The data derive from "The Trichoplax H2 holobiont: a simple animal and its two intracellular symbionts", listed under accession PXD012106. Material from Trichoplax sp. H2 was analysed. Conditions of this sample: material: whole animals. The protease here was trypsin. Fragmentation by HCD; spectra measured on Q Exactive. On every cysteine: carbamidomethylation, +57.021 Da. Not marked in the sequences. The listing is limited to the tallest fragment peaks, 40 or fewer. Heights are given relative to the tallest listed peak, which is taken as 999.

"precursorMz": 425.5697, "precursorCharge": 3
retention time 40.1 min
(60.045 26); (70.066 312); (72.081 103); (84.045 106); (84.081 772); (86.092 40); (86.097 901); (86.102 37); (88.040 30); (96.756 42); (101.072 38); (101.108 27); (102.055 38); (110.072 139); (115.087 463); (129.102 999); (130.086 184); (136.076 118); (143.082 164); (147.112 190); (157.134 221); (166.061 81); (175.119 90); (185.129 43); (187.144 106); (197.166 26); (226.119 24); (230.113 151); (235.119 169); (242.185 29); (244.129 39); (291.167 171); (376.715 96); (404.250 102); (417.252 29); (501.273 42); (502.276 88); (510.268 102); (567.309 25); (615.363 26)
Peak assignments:
| m/z | ion |
|---|---|
| 60.045 | S immonium |
| 84.045 | E-H2O immonium |
| 84.081 | K-NH3 immonium |
| 86.097 | L/I immonium |
| 88.040 | D immonium |
| 101.108 | K immonium |
| 102.055 | E immonium |
| 115.087 | a2 |
| 129.102 | y1-H2O |
| 130.086 | y1-NH3 |
| 143.082 | b2 |
| 147.112 | y1 |
| 291.167 | y3 |
| 404.250 | y4 |
| 510.268 | y9++ |
Peptide candidates:
#1 AAIKDEDKIGSK [fairly high]
Mods: none; Calculated monoisotopic mass: 1273.6878 Da; Share of listed intensity explained: 67%; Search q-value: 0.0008; Measured neutral mass: 1273.687 Da; Order not shown by the fragments: K4-K8, G10-S11